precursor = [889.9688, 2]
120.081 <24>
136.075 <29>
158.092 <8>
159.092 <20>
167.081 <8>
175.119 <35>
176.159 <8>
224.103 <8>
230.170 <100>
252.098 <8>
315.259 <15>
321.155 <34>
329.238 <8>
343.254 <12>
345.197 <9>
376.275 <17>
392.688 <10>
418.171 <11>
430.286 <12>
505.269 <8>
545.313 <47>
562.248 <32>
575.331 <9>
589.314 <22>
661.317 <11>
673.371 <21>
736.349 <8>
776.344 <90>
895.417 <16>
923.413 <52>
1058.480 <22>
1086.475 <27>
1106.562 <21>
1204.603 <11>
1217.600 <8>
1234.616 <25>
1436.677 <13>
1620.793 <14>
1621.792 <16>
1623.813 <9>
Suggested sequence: [+229.1629]-LSDQPTFGEWTIR, firm
Modifications: a TMT 6/10/11-plex tag on the N-terminus
Calculated monoisotopic mass: 1777.9202 Da
Precursor mass error: +1.6 ppm
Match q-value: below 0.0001
From protein: LD23292p (Mcr, Q9VLT3)
Location: 296-308
Protein's organism: Drosophila melanogaster
Residues whose order the peaks leave open: P5-E9, W10-I12
Fragment ions: 120.081 = imm F, 158.092 = y1-NH3, 159.092 = imm W, 175.119 = y1, 230.170 = tag ion, 315.259 = a1, 343.254 = b1, 430.286 = b2, 545.313 = b3, 575.331 = y4, 673.371 = b4, 1106.562 = y9, 1204.603 = b9, 1217.600 = y10-NH3, 1234.616 = y10, 1436.677 = y12

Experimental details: The sample originates from Drosophila melanogaster. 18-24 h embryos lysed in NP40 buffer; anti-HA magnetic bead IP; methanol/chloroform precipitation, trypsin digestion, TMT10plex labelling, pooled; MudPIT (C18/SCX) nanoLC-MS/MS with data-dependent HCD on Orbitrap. Experimental condition: material: embryos; time: 18-24 h after egg laying; extract: anti-HA immunoprecipitation; mixed conditions: BRWD3-HA IP and Oregon-R control IP, 3 replicates each. The digest was prepared with trypsin. Fragmentation by HCD; spectra measured on Orbitrap Fusion.